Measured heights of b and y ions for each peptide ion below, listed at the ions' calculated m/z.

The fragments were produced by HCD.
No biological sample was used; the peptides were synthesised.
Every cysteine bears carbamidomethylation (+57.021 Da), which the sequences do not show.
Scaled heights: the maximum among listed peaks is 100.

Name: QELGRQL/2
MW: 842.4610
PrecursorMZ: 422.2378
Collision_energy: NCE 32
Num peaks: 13
132.102 27 y1
258.108 6 b2
260.160 3 y2
292.661 5 b5^2+
293.687 6 y5^2+
356.690 42 b6^2+
358.208 5 y6^2+
416.262 6 y3
473.283 100 y4
584.315 7 b5
586.367 81 y5
712.374 5 b6
715.410 15 y6

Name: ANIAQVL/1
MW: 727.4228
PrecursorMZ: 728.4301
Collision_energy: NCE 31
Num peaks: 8
132.102 10 y1
186.087 67 b2
231.170 5 y2
299.171 100 b3
359.229 4 y3
370.208 39 b4
498.267 23 b5
597.336 18 b6

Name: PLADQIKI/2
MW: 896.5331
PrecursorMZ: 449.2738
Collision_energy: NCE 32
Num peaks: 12
132.102 43 y1
211.144 60 b2
260.197 97 y2
282.181 23 b3
373.281 17 y3
397.208 52 b4
501.340 14 y4
525.267 63 b5
616.366 13 y5
638.351 30 b6
687.404 100 y6
800.488 78 y7

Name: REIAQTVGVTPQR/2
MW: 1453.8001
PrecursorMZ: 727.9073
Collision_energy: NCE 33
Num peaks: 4
175.119 100 y1
1055.584 67 b10
1056.580 33 y10
1280.696 33 b12

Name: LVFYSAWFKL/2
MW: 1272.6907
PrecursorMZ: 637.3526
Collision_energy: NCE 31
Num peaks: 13
132.102 3 y1
213.160 82 b2
260.197 25 y2
360.228 14 b3
407.265 17 y3
531.276 2 y8^2+
593.345 14 y4
664.382 12 y5
751.414 40 y6
867.440 2 b7
914.477 40 y7
1061.546 100 y8
1160.614 7 y9

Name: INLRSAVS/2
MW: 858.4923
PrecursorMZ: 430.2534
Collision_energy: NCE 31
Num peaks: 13
106.050 34 y1
205.118 7 y2
228.134 15 b2
292.679 1 b5^2+
328.198 2 b6^2+
341.218 1 b3
497.319 6 b4
519.289 12 y5
584.352 12 b5
632.373 48 y6
655.389 100 b6
746.416 86 y7
754.457 26 b7

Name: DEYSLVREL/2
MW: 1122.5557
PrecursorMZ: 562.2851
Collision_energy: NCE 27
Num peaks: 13
132.102 2 y1
245.077 66 b2
408.140 11 b3
417.246 25 y3
440.250 11 y7^2+
495.172 6 b4
516.314 46 y4
608.256 2 b5
629.398 42 y5
716.430 100 y6
863.426 5 b7
879.493 75 y7
992.468 5 b8

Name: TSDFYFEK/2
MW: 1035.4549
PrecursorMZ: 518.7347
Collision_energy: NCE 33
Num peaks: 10
147.113 46 y1
189.087 57 b2
276.155 35 y2
304.114 19 b3
423.224 77 y3
451.182 4 b4
586.287 59 y4
733.356 65 y5
848.383 100 y6
935.415 67 y7

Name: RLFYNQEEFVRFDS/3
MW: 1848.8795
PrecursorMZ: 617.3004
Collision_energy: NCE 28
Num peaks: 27
106.050 20 y1
221.077 11 y2
270.192 15 b2
290.666 3 b4^2+
312.161 2 y5^2+
347.687 28 b5^2+
368.145 4 y3
385.695 9 y6^2+
411.716 22 b6^2+
417.261 100 b3
476.238 18 b7^2+
524.246 56 y4
540.759 7 b8^2+
580.324 84 b4
623.315 58 y5
694.367 67 b5
741.878 18 b11^2+
770.383 96 y6
815.412 12 b12^2+
822.426 45 b6
872.926 20 b13^2+
899.426 91 y7
951.468 16 b7
1028.468 39 y8
1080.511 18 b8
1156.527 3 y9
1227.579 3 b9

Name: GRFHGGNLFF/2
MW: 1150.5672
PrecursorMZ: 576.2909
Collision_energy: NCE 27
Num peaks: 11
166.086 10 y1
313.155 17 y2
363.675 55 b7^2+
420.217 100 b8^2+
493.751 27 b9^2+
498.257 7 b4
555.279 2 b5
612.300 2 b6
726.343 13 b7
839.427 22 b8
986.495 5 b9